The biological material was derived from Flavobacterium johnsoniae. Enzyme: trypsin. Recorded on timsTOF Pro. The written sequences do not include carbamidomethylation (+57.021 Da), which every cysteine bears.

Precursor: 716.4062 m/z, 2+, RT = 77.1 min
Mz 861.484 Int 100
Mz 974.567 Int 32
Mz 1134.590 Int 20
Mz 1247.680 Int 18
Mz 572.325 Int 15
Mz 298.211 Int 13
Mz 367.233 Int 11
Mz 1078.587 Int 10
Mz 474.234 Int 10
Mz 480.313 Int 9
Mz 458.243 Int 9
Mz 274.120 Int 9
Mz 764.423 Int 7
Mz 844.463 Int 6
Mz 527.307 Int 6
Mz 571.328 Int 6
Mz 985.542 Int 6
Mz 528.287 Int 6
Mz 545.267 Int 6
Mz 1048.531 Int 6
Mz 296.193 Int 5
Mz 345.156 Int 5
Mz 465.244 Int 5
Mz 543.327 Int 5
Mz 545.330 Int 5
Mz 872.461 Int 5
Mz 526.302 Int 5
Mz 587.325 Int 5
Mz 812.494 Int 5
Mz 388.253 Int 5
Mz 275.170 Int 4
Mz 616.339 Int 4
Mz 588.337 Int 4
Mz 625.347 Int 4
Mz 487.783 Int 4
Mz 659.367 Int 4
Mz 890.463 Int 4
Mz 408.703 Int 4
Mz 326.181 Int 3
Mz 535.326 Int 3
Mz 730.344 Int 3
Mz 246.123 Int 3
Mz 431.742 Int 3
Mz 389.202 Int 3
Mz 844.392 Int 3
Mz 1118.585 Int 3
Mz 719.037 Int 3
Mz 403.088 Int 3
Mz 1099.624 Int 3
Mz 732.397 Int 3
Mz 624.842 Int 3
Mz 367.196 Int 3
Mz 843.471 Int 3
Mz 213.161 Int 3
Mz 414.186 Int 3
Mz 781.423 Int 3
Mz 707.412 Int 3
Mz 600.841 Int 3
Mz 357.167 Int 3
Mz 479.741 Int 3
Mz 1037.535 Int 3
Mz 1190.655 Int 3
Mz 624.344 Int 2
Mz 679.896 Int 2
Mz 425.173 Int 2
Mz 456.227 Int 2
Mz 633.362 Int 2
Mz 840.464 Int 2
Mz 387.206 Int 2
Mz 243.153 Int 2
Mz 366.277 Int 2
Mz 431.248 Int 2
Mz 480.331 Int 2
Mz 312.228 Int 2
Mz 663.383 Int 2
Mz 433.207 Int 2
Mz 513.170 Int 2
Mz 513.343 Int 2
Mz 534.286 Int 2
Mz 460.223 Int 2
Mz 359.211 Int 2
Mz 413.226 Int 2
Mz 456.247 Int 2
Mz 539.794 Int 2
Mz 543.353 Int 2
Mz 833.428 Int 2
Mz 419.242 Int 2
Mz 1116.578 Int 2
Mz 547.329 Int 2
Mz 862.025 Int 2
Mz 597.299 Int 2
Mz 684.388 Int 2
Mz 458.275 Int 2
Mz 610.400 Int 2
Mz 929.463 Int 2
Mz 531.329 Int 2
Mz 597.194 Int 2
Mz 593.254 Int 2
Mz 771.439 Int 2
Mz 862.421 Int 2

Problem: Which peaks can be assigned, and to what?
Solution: 275.170 -> y3 +AGK; 388.253 -> y4 +I; 535.326 -> y5 +F; 663.383 -> y6 +Q; 764.423 -> y7 +T; 861.484 -> y8 +P; 431.248 -> y8²⁺; 974.567 -> y9 +L; 487.783 -> y9²⁺; 1134.590 -> y10 +C; 1247.680 -> y11 +L; 624.344 -> y11²⁺; 298.211 -> b3 +ALL; 458.243 -> b4 +C; 571.328 -> b5 +L; 843.471 -> y8-H2O; 844.463 -> y8-NH3; 1116.578 -> y10-H2O; 707.412 -> p-H2O²⁺; 274.120 -> internal LC; 387.206 -> internal LLC; 474.234 -> internal PTQF; 624.842 -> y11²⁺ isotope; 625.347 -> y11²⁺ 2nd isotope

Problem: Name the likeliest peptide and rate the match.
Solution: ALLCLPTQFIAGK [almost certain]

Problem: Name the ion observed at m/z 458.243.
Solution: The peak at m/z 458.243 is assigned to b4, which represents the first 4 residues (ALLC), charge 1+.

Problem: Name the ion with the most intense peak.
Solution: The peak at m/z 861.484 is the ion y8, which here means the last 8 residues (PTQFIAGK), charge 1+.